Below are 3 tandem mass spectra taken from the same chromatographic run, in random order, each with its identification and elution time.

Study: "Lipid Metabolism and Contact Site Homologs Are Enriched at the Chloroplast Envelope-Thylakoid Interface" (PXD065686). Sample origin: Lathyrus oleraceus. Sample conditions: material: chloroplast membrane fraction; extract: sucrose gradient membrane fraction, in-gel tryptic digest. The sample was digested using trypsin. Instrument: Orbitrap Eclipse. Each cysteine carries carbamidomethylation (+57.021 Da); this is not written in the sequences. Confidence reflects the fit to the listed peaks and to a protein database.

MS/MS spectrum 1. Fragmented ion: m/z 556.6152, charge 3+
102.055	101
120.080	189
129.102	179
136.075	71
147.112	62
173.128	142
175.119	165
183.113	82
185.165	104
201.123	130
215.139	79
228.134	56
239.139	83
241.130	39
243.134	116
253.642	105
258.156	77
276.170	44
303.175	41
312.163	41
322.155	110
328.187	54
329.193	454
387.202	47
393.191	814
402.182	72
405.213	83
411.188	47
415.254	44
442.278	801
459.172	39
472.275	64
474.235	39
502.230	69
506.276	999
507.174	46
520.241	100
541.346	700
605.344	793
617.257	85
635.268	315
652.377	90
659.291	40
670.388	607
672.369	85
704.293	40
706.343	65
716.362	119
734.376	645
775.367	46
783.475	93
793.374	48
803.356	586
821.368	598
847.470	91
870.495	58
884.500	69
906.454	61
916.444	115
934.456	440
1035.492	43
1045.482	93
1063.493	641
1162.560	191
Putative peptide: KFEN[Deamidated]DVSLEVIAM[Oxidation]R - near certain, 99%
Peak annotations: 175.119 is y1, 322.155 is y2, 393.191 is y3, 506.276 is y4, 253.642 is y4(2+), 605.344 is y5, 303.175 is y5(2+), 847.470 is y7, 276.170 is b2, 405.213 is b3, 520.241 is b4, 635.268 is b5, 821.368 is b7, 411.188 is b7(2+), 934.456 is b8, 1063.493 is b9, 1162.560 is b10, 258.156 is y2-CH4SO, 329.193 is y3-CH4SO, 442.278 is y4-CH4SO, 541.346 is y5-CH4SO, 670.388 is y6-CH4SO, 783.475 is y7-CH4SO, 387.202 is b3-H2O, 502.230 is b4-H2O, 617.257 is b5-H2O, 803.356 is b7-H2O, 402.182 is b7-H2O(2+), 916.444 is b8-H2O, 1045.482 is b9-H2O, 793.374 is a7, 906.454 is a8, 173.128 is internal SL-CO, 183.113 is internal SL-H2O, 201.123 is internal SL, 215.139 is internal LE-CO, 243.134 is internal LE, 459.172 is internal EN[Deamidated]DV, 507.174 is internal FEN[Deamidated]D, 102.055 is immonium E, 120.080 is immonium F
RT: 67.4 min

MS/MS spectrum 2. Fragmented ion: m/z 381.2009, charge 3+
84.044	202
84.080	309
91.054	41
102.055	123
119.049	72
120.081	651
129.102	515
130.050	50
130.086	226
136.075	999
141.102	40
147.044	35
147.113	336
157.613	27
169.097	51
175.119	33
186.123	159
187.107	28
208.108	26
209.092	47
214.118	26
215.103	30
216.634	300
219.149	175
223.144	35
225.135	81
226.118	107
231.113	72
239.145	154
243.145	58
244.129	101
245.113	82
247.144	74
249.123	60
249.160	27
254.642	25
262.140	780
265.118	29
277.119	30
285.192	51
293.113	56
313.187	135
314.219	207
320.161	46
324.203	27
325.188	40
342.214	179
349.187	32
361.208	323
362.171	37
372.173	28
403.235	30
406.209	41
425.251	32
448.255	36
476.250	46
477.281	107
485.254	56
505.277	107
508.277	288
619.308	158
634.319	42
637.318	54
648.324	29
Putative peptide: GKGVYQ[Deamidated]FVDK - near certain, 99%
Peak annotations: 147.113 is y1, 262.140 is y2, 361.208 is y3, 508.277 is y4, 254.642 is y4(2+), 637.318 is y5, 186.123 is b2, 243.145 is b3, 342.214 is b4, 505.277 is b5, 634.319 is b6, 129.102 is y1-H2O, 130.086 is y1-NH3, 244.129 is y2-H2O, 245.113 is y2-NH3, 619.308 is y5-H2O, 169.097 is b2-NH3, 225.135 is b3-H2O, 226.118 is b3-NH3, 324.203 is b4-H2O, 325.188 is b4-NH3, 314.219 is a4, 477.281 is a5, 187.107 is internal VD-CO, 215.103 is internal VD, 219.149 is internal FV-CO, 247.144 is internal FV, 249.123 is internal Q[Deamidated]F-CO, 265.118 is internal YQ[Deamidated]-CO, 277.119 is internal Q[Deamidated]F, 285.192 is internal KGV, 293.113 is internal YQ[Deamidated], 320.161 is internal GVY, 362.171 is internal FVD, 448.255 is internal KGVY, 84.080 is immonium K-NH3, 120.081 is immonium F, 136.075 is immonium Y
RT: 31.9 min

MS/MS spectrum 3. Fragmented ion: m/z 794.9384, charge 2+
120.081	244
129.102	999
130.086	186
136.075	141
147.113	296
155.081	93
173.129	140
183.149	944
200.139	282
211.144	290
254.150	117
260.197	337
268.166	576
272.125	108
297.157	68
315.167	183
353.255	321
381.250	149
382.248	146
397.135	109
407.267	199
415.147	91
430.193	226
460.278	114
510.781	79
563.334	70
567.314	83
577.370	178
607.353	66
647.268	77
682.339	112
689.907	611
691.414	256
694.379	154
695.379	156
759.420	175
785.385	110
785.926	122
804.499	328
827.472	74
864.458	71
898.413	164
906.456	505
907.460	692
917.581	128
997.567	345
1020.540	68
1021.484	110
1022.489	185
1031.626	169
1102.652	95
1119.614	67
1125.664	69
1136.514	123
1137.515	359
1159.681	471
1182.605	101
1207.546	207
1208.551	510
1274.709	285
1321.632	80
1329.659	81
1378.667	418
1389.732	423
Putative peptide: AKDN[Deamidated]GANIINGLFLK - near certain, 99%
Peak annotations: 147.113 is y1, 260.197 is y2, 407.267 is y3, 577.370 is y5, 691.414 is y6, 804.499 is y7, 917.581 is y8, 1031.626 is y9, 1102.652 is y10, 1159.681 is y11, 1274.709 is y12, 1389.732 is y13, 695.379 is y13(2+), 759.420 is y14(2+), 200.139 is b2, 315.167 is b3, 430.193 is b4, 785.385 is b8, 1182.605 is b12, 129.102 is y1-H2O, 130.086 is y1-NH3, 297.157 is b3-H2O, 785.926 is precursor-H2O(2+), 120.081 is immonium F
RT: 82.8 min